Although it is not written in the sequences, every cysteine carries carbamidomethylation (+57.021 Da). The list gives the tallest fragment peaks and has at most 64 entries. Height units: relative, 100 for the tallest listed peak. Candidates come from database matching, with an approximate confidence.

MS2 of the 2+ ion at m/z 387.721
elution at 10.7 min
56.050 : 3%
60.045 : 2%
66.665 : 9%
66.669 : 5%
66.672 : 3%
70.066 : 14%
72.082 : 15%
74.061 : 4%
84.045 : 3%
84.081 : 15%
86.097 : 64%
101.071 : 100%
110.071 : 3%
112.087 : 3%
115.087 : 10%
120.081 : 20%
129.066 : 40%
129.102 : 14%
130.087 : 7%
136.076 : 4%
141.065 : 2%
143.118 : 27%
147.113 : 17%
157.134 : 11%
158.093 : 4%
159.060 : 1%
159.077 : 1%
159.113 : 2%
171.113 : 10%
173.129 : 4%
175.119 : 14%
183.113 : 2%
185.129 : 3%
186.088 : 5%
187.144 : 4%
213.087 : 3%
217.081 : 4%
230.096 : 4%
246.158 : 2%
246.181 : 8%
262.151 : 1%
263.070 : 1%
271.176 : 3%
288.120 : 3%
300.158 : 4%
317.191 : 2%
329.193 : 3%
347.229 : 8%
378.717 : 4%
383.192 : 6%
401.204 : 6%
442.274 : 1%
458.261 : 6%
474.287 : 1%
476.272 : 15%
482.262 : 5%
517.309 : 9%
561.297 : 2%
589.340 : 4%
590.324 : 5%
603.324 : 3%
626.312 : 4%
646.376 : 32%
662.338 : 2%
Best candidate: GAGIETVK (0.99)
PTMs: none | Bond coverage: 6 of 7 | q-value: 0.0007 | Organism: Myxococcus xanthus
Annotation:
- imm V, 72.082
- imm T, 74.061
- imm E-H2O, 84.045
- imm K-NH3, 84.081
- imm L/I, 86.097
- a2, 101.071
- b2, 129.066
- y1-H2O, 129.102
- y1-NH3, 130.087
- int GI-CO, 143.118
- y1, 147.113
- a3, 158.093
- int GI, 171.113
- b3, 186.088
- y2, 246.181
- int GIE, 300.158
- y3, 347.229
- p-H2O++, 378.717
- int GIET, 401.204
- y4-H2O, 458.261
- y4, 476.272
- y6, 646.376

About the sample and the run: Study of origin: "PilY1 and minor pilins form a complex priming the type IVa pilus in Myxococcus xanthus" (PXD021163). The sample analysed here came from Myxococcus xanthus DK 1622. Sample conditions: strain: DK1622 derivative. enzyme=trypsin. These spectra were measured on Q Exactive.